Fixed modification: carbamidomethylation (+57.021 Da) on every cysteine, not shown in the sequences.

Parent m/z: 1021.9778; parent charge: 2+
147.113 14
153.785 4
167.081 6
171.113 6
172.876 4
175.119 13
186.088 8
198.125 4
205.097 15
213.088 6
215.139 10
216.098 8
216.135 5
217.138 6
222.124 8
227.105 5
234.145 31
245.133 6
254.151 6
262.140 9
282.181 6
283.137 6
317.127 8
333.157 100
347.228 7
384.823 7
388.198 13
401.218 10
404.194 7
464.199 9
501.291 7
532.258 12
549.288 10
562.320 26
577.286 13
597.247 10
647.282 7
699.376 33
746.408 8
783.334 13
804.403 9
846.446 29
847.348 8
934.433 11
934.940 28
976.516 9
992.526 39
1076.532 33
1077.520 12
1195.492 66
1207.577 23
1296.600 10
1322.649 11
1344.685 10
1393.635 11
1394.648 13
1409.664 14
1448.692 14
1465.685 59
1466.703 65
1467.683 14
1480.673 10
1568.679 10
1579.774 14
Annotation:
147.113 y1
205.097 b2
216.135 y2-H2O
234.145 y2
317.127 GQM internal
333.157 b3
347.228 y3
464.199 b4
549.288 a5
562.320 y5
577.286 b5
699.376 y6
846.446 y7
1076.532 y9
1207.577 y10
1465.685 y13
Assignment: FGQMLGSNMTEFHSQISK as its M+1 isotope
P(correct): 90%
Elemental formula: C88H136N24O28S2; Species: Homo sapiens; Observed mass: 2041.941 Da (M+1 peak); Order taken from the database: F1-G2, G6-N8, T10-E11, S14-Q15

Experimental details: Species sampled: Homo sapiens. Conditions of this sample: material: colon mucosa biopsy; clinical group: rheumatoid arthritis, gastrointestinal healthy; method: label-free LC-MS/MS, Q Exactive Plus, positive DDA. The protease used was trypsin. Acquired with HCD fragmentation.